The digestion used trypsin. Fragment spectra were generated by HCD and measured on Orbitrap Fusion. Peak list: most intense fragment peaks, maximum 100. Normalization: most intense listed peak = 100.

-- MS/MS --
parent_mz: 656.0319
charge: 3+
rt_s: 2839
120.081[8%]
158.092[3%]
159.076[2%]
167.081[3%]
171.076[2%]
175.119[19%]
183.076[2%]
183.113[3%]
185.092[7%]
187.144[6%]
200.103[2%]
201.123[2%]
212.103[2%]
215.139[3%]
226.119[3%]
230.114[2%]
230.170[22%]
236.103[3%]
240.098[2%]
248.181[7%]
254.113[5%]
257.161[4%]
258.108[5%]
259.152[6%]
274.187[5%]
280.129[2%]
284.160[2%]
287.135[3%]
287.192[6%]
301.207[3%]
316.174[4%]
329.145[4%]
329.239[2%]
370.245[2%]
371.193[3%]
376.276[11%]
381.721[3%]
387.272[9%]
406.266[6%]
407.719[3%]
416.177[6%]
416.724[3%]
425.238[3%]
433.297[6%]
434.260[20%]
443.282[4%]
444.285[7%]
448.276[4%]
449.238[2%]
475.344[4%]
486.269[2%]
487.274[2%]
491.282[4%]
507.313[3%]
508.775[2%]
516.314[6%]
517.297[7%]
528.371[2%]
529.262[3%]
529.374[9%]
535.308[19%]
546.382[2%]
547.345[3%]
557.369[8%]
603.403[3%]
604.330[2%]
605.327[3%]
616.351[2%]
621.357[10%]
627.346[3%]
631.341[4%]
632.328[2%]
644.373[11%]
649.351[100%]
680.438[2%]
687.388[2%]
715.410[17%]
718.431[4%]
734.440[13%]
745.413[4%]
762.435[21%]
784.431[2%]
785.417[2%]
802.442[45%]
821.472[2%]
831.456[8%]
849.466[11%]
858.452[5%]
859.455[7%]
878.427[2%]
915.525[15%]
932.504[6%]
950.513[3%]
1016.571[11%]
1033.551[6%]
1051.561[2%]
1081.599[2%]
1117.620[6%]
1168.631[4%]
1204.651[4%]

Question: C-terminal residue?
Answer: Arginine (R).

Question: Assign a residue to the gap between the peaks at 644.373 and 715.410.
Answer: A difference of 71.037 is observed; it matches alanine (A), residue mass 71.037.

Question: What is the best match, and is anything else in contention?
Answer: (tmt)-GFTNLSTTLSAQELVR
Estimated probability: 99%
Not ruled out: n/a

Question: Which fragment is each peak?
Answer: 120.081: immonium F | 158.092: y1-NH3 | 159.076: internal SA | 175.119: y1 | 183.113: internal LS-H2O | 187.144: internal TL-CO | 200.103: internal AQ | 201.123: internal LS | 215.139: internal TL | 230.114: internal QE-CO | 230.170: intact tag | 240.098: internal QE-H2O | 257.161: y2-NH3 | 258.108: internal QE | 274.187: y2 | 287.135: internal SAQ | 287.192: b1 | 329.145: internal AQE | 370.245: y3-NH3 | 371.193: internal QEL | 387.272: y3 | 406.266: a2 | 416.177: internal SAQE | 434.260: b2 | 507.313: a3 | 516.314: y4 | 517.297: b3-H2O | 535.308: b3 | 621.357: a4 | 627.346: y5-NH3 | 631.341: b4-H2O | 632.328: b4-NH3 | 644.373: y5 | 649.351: b4 | 715.410: y6 | 734.440: a5 | 745.413: b5-NH3 | 762.435: b5 | 784.431: y7-H2O | 785.417: y7-NH3 | 802.442: y7 | 821.472: a6 | 831.456: b6-H2O | 849.466: b6 | 915.525: y8 | 932.504: b7-H2O | 950.513: b7 | 1016.571: y9 | 1033.551: b8-H2O | 1051.561: b8 | 1117.620: y10 | 1204.651: y11

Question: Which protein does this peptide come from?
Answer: Adenylate cyclase type 8 (Adcy8, P40146), residues 419 to 434.

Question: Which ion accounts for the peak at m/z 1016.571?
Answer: The ion y9 gives the peak at m/z 1016.571; it corresponds to the last 9 residues (TLSAQELVR), charge 1+.

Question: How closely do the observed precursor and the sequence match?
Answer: The calculated m/z is 656.0317, so the error is +0.2 ppm.